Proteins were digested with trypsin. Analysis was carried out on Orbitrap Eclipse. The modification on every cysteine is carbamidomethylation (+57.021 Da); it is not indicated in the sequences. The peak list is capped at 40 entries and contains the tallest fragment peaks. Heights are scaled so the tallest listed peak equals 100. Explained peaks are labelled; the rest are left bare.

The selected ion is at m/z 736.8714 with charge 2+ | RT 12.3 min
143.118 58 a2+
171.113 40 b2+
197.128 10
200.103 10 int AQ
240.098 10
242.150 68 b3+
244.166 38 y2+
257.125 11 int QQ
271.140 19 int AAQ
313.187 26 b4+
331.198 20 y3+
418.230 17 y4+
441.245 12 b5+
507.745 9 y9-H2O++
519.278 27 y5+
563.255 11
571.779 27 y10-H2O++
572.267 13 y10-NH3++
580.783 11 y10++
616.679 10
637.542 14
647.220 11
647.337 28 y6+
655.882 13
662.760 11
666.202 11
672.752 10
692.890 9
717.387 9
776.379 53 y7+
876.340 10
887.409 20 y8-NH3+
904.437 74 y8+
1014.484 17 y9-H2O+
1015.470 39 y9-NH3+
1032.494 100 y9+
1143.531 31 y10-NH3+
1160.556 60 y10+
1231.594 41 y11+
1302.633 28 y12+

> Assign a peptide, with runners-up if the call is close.
AVAAQQQEQTSSPK 99%